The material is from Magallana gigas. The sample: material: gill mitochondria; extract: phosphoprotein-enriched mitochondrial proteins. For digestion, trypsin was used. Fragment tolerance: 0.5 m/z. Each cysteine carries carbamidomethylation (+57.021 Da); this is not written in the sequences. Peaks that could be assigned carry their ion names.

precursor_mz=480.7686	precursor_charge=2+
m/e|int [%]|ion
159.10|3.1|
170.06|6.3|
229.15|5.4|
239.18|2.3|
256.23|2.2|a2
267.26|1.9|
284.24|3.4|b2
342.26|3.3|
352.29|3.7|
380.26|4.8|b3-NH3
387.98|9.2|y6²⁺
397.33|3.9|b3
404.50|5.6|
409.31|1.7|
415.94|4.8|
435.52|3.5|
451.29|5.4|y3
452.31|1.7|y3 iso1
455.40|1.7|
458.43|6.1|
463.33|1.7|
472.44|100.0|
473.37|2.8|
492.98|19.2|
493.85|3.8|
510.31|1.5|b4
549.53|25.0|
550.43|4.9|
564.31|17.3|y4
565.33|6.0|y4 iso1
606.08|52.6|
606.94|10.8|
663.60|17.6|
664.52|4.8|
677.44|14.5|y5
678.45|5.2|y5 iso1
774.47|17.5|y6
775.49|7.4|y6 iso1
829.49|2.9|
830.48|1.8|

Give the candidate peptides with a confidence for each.
WPILFER
Probability: 99%
Other contenders: n/a

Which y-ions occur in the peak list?
y3, y4, y5 and y6.

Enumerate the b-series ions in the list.
b2, b3 and b4.